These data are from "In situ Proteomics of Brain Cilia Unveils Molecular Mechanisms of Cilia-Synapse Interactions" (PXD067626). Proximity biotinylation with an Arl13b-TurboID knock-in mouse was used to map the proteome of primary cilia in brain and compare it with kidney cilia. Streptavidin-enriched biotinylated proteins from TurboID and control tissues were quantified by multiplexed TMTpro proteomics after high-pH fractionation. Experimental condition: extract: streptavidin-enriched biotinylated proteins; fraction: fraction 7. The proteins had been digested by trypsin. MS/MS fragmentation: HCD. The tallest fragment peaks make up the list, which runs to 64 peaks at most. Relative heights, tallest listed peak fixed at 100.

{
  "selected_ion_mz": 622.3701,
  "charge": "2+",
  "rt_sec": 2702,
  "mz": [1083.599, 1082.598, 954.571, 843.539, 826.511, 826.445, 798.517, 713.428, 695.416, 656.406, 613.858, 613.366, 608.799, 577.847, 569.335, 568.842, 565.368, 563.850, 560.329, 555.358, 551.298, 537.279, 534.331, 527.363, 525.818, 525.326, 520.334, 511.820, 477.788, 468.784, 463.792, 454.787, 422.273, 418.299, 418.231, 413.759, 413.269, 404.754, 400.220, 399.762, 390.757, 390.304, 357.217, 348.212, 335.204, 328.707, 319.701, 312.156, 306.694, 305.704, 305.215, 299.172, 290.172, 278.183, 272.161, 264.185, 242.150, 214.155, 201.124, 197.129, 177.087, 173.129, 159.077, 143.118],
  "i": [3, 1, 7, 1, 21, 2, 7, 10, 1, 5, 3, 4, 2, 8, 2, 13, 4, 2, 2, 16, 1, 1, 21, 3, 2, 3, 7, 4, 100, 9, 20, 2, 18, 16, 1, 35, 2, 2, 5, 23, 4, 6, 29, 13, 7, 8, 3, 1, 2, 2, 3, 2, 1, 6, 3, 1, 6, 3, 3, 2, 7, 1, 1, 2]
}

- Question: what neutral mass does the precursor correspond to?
  1242.726 Da. Working: subtract the proton mass 1.00728 from the m/z, then multiply by 2.

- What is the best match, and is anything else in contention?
  [+304.2071]-IHTGLQLSA
Match confidence: very high, 99%

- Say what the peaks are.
  - b6++, 477.79
- b5++, 413.76
- b4++, 357.22
- b5, 826.51
- b7++, 534.33
- b1, 418.30
- b2, 555.36
- b4-H2O++, 348.21
- b8-H2O++, 568.84
- b4, 713.43
- b6-H2O++, 468.78
- b8++, 577.85
- b6, 954.57
- a5, 798.52
- y2, 177.09
- a1, 390.30
- int LQ, 242.15
- b3, 656.41
- y4-H2O, 400.22
- precursor-H2O++, 613.37
- int LS, 201.12
- precursor-NH3++, 613.86
- whole tag, 305.22
- int LQ-CO, 214.16
- a2, 527.36
- y3-H2O, 272.16
- b7-H2O++, 525.33
- b5-H2O++, 404.75
- b7-NH3++, 525.82
- int GLQ, 299.17
- b8-NH3++, 569.34
- y8, 826.45
- y4, 418.23
- y2-H2O, 159.08
- int LS-CO, 173.13
- y3, 290.17
- b4-H2O, 695.42

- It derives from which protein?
  Glutamine--tRNA ligase (Qars1, Q8BML9), residues 81 to 89.

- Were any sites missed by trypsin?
  There are none.

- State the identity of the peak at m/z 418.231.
  Peak m/z 418.231 -> y4: the last 4 residues (QLSA), charge 1+.